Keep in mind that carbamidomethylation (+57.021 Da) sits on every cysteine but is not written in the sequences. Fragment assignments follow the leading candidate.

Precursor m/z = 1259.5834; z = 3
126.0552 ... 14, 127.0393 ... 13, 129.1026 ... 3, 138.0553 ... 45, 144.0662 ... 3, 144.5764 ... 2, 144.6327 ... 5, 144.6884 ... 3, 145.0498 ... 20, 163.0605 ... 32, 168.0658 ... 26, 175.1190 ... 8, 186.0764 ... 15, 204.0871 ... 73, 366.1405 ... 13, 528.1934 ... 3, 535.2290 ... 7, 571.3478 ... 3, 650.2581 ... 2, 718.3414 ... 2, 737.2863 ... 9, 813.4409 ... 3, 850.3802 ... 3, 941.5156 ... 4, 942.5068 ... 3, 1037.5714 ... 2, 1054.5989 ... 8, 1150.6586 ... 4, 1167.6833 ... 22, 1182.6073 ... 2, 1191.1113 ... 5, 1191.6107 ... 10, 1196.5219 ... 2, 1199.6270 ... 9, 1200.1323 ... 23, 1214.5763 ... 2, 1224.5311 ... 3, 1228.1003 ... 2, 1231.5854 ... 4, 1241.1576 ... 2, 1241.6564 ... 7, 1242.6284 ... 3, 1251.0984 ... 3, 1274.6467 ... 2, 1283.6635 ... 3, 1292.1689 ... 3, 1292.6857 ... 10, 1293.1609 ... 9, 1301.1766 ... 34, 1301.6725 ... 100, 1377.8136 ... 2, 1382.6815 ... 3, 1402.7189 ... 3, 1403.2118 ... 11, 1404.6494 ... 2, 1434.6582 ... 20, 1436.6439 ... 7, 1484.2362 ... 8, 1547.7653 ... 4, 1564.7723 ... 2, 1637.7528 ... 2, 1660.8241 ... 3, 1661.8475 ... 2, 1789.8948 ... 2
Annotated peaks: 175.1190: y_1, 535.2290: y_4, 650.2581: y_5, 737.2863: y_6, 850.3802: y_7, 1231.5854: y_11, 571.3478: b_5, 813.4409: b_7, 941.5156: b_8, 1054.5989: b_9, 1167.6833: b_10, 1377.8136: b_12, 1037.5714: b_9-NH3, 1150.6586: b_10-NH3, 138.0553: HexNAc fragment, 144.0662: HexNAc fragment, 168.0658: HexNAc-2H2O, 186.0764: HexNAc-H2O, 204.0871: HexNAc, 366.1405: HexHexNAc, 528.1934: Hex2HexNAc, 1199.6270: Y0²⁺, 1301.1766: Y1²⁺, 1402.7189: Y2²⁺, 1564.7723: Y4²⁺, 1200.1323: Y0²⁺ M+1, 1301.6725: Y1²⁺ M+1
Rank 1: KIESINQQLLPLGN[Glycan:HexNAc2Hex6]ISDNMDR
How sure: probable, 90%
Mods: an N-glycan of composition HexNAc2Hex6 on N14 | Monoisotopic mass: 3775.7079 Da | Matched intensity: 65% | Backbone bonds with an ion: 11 of 20 | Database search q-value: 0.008 | Source protein: Laminin subunit alpha-3 (LAMA3, Q16787) | Residues: 2352-2372 | Protein's organism: Homo sapiens | Residues the ladder does not order: K1-I5, N6-Q7, P11-L12, G13-N14, N18-D20

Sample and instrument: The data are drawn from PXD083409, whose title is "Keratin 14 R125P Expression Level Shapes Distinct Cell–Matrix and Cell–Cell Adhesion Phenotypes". Organism: Homo sapiens. Conditions of this sample: material: integrin adhesion complexes from keratinocytes; time: 72 h culture; extract: DTBP-crosslinked integrin adhesion complex isolation, in-gel trypsin digestion. The peptides come from proteins digested with trypsin. Instrument of acquisition: Q Exactive HF.